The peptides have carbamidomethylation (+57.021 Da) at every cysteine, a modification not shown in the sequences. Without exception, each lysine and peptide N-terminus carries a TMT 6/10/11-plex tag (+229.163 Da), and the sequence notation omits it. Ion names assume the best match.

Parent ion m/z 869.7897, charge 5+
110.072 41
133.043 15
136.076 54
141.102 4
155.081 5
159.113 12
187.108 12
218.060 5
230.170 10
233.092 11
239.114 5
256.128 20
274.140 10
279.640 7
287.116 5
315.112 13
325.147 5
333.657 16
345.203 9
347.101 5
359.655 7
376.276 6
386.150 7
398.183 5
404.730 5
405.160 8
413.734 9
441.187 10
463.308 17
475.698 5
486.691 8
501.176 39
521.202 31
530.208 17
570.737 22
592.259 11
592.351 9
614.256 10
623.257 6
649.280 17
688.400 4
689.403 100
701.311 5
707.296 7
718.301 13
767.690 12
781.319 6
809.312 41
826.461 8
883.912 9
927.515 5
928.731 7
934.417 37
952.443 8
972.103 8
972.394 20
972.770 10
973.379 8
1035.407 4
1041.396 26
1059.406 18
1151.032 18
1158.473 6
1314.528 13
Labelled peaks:
- 689.403: y4
- 136.076: imm. Y
- 110.072: imm. H
- 809.312: b5
- 501.176: internal PGCAD
- 934.417: y23+++
- 1041.396: b7-H2O
- 256.128: internal SVS-H2O
- 1151.032: y18++
- 1059.406: b7
- 463.308: y2
- 649.280: b4
- 133.043: imm. C(cam)
- 1314.528: b10-H2O
- 315.112: internal PGC
- 159.113: internal SV-CO
- 187.108: internal SV
- 767.690: y18+++
- 592.259: b3
- 230.170: cleaved tag
- 274.140: internal SVS
- 592.351: y3
- 413.734: y5++
- 883.912: y14++
- 826.461: y5
- 972.103: y24+++
- 952.443: y15++
- 386.150: internal PGCA
- 1158.473: b8
- 376.276: y1
- 781.319: a5
- 398.183: internal PWN
- 155.081: internal PG
- 404.730: y5-H2O++
- 927.515: y6
- 347.101: internal CAD
- 218.060: internal CG
- 239.114: internal TH
Possible peptides: {"DSCGCYSVSSVLPGCADPWNHGDTFSCTATHPESK": "very high, 99%"}
PTMs: only the fixed ones; Elemental formula: C177[13C]8H276N48[15N]2O63S4; Calculated monoisotopic mass: 4343.9022 Da; Mass error: +2.3 ppm; Bonds covered: 16 of 34; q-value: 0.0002; Measured neutral mass: 4343.912 Da

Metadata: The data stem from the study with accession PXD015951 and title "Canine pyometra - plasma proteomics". The sample was sourced from Canis lupus familiaris. Lithium-heparin plasma; BCA, reduction (DTT), alkylation (IAA), acetone precipitation, trypsin digestion; TMT sixplex labelling with pooled internal standard at 126; nanoLC C18 50 cm, 120 min gradient; Q Exactive Plus DDA Top8 positive mode, HCD. Digestion: trypsin. The data come from Q Exactive Plus.